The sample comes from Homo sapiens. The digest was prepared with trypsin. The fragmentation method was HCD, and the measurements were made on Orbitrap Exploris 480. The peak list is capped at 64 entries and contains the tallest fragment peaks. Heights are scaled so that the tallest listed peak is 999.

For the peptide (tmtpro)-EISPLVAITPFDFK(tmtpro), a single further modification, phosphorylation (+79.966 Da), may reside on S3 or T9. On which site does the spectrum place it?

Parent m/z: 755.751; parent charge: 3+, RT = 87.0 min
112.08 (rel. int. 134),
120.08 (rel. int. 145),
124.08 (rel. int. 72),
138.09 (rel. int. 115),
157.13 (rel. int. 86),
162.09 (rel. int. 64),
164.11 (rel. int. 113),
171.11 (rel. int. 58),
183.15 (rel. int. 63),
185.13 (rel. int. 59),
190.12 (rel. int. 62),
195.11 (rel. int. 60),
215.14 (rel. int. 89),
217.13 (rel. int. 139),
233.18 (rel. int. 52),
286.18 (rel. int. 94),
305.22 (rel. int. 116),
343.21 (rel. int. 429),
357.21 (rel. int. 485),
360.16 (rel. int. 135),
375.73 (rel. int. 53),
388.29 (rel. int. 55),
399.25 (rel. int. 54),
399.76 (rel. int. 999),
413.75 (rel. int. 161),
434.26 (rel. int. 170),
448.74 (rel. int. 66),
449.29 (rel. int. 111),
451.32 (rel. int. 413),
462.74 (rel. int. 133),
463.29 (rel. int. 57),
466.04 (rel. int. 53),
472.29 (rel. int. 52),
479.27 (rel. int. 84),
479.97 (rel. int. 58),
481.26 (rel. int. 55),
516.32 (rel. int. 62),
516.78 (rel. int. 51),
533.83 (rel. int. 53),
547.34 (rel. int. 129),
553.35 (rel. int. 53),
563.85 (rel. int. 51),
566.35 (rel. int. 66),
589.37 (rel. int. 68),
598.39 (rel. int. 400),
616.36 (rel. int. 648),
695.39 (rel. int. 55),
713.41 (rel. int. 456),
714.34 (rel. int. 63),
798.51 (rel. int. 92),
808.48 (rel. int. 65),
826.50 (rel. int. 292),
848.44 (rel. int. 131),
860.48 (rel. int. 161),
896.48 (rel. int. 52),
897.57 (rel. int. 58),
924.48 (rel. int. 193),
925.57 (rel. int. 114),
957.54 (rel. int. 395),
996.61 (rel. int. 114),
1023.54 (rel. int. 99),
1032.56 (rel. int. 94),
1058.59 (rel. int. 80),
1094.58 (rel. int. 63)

It sits on S3: (tmtpro)-EIS(ph)PLVAITPFDFK(tmtpro). The observation of b_5 at 924.48, b_6 at 1023.54 and y_6 at 1058.59 is consistent with S3 and inconsistent with T9.

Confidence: very strong
Fragment assignments:
ion	m/z
y_1	451.32
y_2	598.39
y_3	713.41
y_3 2+	357.21
y_4	860.48
y_5	957.54
y_5 2+	479.27
y_6	1058.59
b_1	434.26
b_2	547.34
b_3	714.34
b_5	924.48
b_6	1023.54
b_7	1094.58
b_3-H3PO4	616.36
b_5-H3PO4	826.50
b_6-H3PO4	925.57
b_7-H3PO4	996.61
a_5	896.48
AI-CO internal	157.13
VA internal	171.11
AI internal	185.13
IT internal	215.14
AIT internal	286.18
PFD internal	360.16
F immonium	120.08
intact tag	305.22